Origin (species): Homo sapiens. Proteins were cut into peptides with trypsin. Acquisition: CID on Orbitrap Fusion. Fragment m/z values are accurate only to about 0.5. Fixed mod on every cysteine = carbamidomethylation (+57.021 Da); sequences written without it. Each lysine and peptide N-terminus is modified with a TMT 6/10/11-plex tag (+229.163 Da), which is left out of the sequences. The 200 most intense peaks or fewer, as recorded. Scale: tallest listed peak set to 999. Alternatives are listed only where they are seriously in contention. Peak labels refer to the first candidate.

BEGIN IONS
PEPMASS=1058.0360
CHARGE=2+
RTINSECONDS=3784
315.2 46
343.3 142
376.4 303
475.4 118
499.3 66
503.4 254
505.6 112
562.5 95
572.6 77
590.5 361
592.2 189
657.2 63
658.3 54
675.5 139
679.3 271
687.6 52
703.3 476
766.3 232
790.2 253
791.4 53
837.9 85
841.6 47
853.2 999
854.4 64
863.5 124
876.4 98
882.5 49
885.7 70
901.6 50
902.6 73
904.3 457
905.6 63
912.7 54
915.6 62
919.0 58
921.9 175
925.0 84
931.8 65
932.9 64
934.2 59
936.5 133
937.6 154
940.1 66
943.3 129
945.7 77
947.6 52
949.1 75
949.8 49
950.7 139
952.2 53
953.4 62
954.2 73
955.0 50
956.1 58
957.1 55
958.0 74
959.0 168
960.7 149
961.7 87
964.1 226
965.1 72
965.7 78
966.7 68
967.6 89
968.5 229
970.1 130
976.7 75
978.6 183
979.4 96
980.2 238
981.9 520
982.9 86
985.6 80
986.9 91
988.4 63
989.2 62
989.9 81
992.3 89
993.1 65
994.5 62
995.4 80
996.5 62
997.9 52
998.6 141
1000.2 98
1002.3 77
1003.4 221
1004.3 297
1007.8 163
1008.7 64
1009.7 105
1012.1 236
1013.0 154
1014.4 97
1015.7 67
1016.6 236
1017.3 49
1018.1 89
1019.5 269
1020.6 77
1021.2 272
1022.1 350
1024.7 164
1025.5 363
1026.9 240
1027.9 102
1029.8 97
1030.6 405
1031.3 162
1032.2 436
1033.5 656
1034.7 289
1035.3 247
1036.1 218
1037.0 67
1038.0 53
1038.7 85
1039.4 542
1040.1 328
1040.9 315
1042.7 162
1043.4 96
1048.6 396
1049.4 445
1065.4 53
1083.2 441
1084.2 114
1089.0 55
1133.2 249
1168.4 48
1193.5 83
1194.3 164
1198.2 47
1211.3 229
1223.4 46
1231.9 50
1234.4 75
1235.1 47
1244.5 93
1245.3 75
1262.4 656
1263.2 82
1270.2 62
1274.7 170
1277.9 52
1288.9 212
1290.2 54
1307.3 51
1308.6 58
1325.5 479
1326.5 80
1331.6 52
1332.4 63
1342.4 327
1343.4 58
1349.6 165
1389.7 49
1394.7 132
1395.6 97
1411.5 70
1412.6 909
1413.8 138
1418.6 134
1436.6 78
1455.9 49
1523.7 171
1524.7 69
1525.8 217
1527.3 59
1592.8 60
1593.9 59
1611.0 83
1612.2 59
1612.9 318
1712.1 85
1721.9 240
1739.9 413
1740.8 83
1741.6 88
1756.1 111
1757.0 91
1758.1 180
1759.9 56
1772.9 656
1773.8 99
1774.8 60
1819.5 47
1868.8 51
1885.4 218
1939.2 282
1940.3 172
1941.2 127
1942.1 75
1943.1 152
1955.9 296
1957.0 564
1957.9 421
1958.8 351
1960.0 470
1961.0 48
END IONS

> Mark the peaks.
m/z 315.2: a1
m/z 376.4: y1
m/z 592.2: y3
m/z 679.3: y4
m/z 703.3: b4
m/z 766.3: y5
m/z 790.2: b5
m/z 853.2: y6
m/z 854.4: y6 isotope
m/z 876.4: a6
m/z 904.3: b6
m/z 1014.4: b7-H2O
m/z 1032.2: b7
m/z 1048.6: parent-H2O++
m/z 1065.4: y8-H2O
m/z 1083.2: y8
m/z 1084.2: y8 isotope
m/z 1133.2: b8
m/z 1193.5: y9-H2O
m/z 1211.3: y9
m/z 1244.5: b9-H2O
m/z 1262.4: b9
m/z 1263.2: b9 isotope
m/z 1325.5: y10
m/z 1326.5: y10 isotope
m/z 1331.6: b10-H2O
m/z 1332.4: b10-NH3
m/z 1349.6: b10
m/z 1412.6: y11
m/z 1418.6: b11-H2O
m/z 1436.6: b11
m/z 1523.7: b12
m/z 1524.7: b12 isotope
m/z 1612.9: y13
m/z 1772.9: y14
m/z 1773.8: y14 isotope

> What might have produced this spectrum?
* LCSLSNQTESSSSEK: 99%

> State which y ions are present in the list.
y1, y3, y4, y5, y6, y8, y9, y10, y11, y13 and y14.

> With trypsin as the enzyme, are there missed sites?
Zero missed sites.

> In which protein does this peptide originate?
Probable E3 ubiquitin-protein ligase HECTD4 (HECTD4, Q9Y4D8), residues 1298 to 1312.

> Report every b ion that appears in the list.
b4, b5, b6, b7, b8, b9, b10, b11 and b12.